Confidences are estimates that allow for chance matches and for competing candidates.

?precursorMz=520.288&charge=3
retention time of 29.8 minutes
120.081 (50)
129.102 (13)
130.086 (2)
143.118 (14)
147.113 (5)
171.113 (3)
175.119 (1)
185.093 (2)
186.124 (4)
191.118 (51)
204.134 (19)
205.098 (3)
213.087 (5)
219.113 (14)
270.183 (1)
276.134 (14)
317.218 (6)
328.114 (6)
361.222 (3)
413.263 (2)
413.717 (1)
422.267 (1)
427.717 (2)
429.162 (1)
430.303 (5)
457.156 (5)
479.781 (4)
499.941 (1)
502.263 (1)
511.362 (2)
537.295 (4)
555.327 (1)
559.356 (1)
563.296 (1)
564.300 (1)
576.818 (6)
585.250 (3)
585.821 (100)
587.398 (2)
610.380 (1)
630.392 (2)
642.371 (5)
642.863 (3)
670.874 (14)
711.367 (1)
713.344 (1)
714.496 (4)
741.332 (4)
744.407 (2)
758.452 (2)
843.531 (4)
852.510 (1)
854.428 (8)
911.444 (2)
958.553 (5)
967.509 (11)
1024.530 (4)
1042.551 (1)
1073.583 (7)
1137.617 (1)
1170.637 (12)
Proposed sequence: AFGLPDDEKGVLIGK (99%)
Modified residues: none
Theoretical neutral mass: 1557.8403 Da
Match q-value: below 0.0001
Source protein: 2-alkenal reductase (Amuc_0669, B2UPX1)
Precursor neutral mass: 1557.842 Da
Order not fixed by the main ion series: E8-V11
Fragment ions:
imm(F): 120.08
y1-H2O: 129.10
y1-NH3: 130.09
int(GL-CO): 143.12
y1: 147.11
int(GL): 171.11
int(PD-CO): 185.09
y2-H2O: 186.12
a2: 191.12
y2: 204.13
int(FG): 205.10
int(PD): 213.09
b2: 219.11
int(GVL): 270.18
b3: 276.13
y3: 317.22
int(PDD): 328.11
y8-H2O 2+: 413.26
y8 2+: 422.27
y4: 430.30
int(PDDE): 457.16
y9 2+: 479.78
y10 2+: 537.30
y11-H2O 2+: 576.82
int(PDDEK): 585.25
y11 2+: 585.82
y13 2+: 670.87
y14 2+: 744.41
y8: 843.53
y9: 958.55
y10: 1073.58
y11: 1170.64

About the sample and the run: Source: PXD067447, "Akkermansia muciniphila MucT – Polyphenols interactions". Organism of origin: Akkermansia muciniphila ATCC BAA-835. Recorded for this sample: strain: MucT (ATCC BAA-835); material: cells; medium: basal medium; treatment: vehicle control; time: 21 h. The digestion used trypsin. Fragmentation was carried out by HCD, with Orbitrap Exploris 480 as the instrument.